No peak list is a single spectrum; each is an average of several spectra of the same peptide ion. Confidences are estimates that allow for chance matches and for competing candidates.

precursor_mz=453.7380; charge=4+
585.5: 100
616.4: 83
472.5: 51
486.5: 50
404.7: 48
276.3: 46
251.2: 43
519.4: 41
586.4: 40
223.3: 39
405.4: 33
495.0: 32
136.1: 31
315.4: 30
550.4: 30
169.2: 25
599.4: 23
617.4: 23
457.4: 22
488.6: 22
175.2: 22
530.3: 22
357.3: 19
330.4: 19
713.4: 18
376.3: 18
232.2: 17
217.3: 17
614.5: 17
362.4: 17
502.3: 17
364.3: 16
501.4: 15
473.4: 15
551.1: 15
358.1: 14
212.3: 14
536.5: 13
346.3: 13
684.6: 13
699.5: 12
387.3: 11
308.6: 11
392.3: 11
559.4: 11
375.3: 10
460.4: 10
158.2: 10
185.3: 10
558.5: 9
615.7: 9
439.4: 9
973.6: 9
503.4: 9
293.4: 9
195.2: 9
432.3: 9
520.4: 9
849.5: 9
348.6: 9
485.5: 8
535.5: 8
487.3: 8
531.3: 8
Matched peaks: 136.1 [imm(Y)] | 158.2 [y1-NH3] | 175.2 [y1] | 223.3 [a2] | 251.2 [b2] | 276.3 [y2] | 346.3 [b3-H2O] | 357.3 [y6++] | 364.3 [b3] | 376.3 [b6++] | 387.3 [y3-H2O] | 404.7 [b7++] | 486.5 [b8++] | 501.4 [b4] | 502.3 [y4-NH3] | 519.4 [y4] | 520.4 [y4 iso1] | 550.4 [b9++] | 614.5 [b5] | 616.4 [y5] | 617.4 [y5 iso1] | 713.4 [y6]
Peptide: HLIHLHGYQPPNETR
Posterior probability: 0.99
Monoisotopic mass: 1810.9227 Da
Backbone bonds with an ion: 12 of 14

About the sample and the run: Material from Zea mays was analysed. Which fragmentation method? HCD. Low-resolution MS/MS; allow 0.5 m/z on fragment masses.